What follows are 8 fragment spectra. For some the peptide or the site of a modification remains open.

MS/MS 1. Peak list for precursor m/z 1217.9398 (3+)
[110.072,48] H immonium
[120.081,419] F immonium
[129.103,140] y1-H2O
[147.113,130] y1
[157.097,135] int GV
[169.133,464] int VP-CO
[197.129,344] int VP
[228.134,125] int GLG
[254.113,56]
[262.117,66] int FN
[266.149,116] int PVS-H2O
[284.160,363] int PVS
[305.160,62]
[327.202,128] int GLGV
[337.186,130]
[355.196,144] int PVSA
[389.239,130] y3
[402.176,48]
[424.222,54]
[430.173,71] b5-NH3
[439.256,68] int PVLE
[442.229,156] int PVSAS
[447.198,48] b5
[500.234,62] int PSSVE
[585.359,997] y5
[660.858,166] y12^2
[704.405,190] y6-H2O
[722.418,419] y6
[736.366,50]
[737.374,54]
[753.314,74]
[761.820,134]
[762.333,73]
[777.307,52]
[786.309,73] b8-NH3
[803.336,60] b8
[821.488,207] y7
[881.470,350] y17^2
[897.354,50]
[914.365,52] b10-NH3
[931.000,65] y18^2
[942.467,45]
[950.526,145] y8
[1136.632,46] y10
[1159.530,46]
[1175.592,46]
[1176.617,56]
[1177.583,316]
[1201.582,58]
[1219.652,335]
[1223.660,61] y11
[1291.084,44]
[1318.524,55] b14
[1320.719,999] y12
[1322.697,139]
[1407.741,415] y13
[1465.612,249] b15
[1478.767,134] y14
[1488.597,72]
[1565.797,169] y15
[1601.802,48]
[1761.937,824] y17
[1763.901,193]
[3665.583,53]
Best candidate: GAGFNQNNGAGSENFGLGVVPVSASPSSVEVHPVLEK
Match probability: 99%
Competing matches: none
Modifications: none
Calculated mass: 3650.7965 Da
Bonds covered: 18 of 36

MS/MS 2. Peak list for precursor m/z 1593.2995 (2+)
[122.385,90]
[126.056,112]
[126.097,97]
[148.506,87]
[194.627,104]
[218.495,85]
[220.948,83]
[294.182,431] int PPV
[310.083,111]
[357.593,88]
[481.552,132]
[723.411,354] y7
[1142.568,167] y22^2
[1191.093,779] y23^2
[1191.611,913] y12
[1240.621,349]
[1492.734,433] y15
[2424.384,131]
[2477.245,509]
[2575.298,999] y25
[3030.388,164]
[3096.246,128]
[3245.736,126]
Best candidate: SETPPVPPPPPYLASYPGFPENGAPGPPISR
Match probability: 60%
Competing matches: none

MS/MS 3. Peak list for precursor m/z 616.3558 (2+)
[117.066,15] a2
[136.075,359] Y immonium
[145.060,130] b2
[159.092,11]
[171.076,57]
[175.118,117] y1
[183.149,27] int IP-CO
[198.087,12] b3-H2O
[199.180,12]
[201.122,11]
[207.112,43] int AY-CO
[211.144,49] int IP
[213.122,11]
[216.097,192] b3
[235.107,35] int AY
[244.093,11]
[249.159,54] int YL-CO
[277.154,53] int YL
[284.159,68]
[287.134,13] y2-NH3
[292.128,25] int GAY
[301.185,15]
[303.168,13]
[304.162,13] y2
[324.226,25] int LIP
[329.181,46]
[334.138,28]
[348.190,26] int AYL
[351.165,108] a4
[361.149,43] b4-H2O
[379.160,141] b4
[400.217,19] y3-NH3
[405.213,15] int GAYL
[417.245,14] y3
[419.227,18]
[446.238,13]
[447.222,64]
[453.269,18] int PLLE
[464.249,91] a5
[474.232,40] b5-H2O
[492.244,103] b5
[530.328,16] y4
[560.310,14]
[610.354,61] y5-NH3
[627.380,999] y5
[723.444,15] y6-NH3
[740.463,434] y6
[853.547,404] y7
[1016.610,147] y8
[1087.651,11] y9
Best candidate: SGAYLIPLLER
Match probability: 99%
Competing matches: none
Modifications: none
Calculated mass: 1230.6972 Da
Bonds covered: 9 of 10

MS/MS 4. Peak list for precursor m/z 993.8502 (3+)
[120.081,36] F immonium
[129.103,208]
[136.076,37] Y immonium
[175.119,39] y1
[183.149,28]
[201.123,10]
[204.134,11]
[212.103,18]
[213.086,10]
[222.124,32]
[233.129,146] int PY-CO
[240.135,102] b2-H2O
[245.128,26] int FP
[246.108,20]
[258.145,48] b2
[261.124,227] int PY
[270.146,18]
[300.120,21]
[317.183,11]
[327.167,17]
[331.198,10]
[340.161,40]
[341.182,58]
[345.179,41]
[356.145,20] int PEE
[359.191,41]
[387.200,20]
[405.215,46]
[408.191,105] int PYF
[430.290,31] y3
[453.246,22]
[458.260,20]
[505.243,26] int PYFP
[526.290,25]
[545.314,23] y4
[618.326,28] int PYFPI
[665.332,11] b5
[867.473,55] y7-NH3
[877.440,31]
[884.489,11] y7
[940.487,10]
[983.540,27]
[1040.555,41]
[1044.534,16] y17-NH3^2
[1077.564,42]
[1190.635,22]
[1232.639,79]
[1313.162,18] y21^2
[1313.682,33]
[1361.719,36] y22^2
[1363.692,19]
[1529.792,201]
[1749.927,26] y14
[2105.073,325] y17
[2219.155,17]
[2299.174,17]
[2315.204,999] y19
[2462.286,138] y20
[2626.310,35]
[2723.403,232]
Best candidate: EKPYFPIPEEYTFIQNVPLEDRVR
Match probability: 90%
Competing matches: none
Modifications: none
Calculated mass: 2978.5178 Da
Bonds covered: 10 of 23

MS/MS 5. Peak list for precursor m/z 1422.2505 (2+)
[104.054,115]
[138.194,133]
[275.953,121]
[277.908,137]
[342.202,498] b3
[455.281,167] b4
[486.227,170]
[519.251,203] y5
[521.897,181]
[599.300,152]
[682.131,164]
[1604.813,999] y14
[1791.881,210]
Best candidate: IVEIINEELWPNPLQFYLLSEGAR
Match probability: 60%
Competing matches: none

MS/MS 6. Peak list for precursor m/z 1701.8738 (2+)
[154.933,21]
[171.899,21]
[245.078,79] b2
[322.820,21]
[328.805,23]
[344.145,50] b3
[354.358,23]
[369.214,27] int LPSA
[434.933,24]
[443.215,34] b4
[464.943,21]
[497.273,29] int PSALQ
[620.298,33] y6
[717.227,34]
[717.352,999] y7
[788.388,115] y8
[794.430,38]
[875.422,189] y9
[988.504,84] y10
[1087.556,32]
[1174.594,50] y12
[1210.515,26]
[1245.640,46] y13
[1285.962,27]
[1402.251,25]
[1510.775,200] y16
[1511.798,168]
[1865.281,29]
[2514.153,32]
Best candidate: DEVVSPLPSALQGPSGSLSAPPAASVISAPPSSSSR
Match probability: 90%
Competing matches: none
Modifications: none
Calculated mass: 3401.7314 Da
Bonds covered: 11 of 35

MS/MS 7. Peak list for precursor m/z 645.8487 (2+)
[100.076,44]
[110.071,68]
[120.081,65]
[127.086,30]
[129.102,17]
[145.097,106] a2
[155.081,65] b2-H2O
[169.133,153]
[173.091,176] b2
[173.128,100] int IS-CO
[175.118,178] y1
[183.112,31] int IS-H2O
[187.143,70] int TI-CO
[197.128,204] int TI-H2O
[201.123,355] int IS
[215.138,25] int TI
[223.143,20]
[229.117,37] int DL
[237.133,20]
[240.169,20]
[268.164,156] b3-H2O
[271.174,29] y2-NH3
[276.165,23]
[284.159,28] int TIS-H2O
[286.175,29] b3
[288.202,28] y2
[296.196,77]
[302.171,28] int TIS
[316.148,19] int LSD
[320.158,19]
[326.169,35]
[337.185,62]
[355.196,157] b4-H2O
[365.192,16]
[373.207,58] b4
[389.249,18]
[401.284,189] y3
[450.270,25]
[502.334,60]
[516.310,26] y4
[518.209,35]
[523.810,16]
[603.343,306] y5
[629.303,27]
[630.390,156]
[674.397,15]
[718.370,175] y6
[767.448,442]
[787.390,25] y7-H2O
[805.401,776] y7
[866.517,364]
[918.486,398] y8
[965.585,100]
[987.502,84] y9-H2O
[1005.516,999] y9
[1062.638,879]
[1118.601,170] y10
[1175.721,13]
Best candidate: ATISLSDSDLLR
Match probability: 99%
Competing matches: none
Modifications: none
Calculated mass: 1289.6827 Da
Bonds covered: 10 of 11

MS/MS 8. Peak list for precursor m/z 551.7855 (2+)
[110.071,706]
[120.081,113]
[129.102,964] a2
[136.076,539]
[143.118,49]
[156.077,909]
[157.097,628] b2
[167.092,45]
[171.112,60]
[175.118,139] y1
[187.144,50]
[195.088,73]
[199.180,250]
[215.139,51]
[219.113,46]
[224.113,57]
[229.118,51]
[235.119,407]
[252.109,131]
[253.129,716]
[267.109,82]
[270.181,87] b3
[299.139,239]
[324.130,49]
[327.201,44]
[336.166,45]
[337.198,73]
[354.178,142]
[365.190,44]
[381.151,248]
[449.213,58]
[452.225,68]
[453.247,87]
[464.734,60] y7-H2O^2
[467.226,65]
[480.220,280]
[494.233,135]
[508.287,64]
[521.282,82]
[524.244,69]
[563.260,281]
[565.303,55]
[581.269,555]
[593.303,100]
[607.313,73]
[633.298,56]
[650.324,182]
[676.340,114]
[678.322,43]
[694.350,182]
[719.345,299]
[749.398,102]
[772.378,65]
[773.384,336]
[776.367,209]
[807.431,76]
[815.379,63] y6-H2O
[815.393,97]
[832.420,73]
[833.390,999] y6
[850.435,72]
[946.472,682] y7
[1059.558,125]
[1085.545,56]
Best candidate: GVIEWQQSR
Match probability: 90%
Competing matches: none
Modifications: none
Calculated mass: 1101.5567 Da
Bonds covered: 3 of 8

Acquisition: Sample from Homo sapiens. For digestion, trypsin was used. What were the spectra measured on? Q Exactive. The peak lists were processed by MaxQuant, which moves fragments of known charge to their 1+ m/z.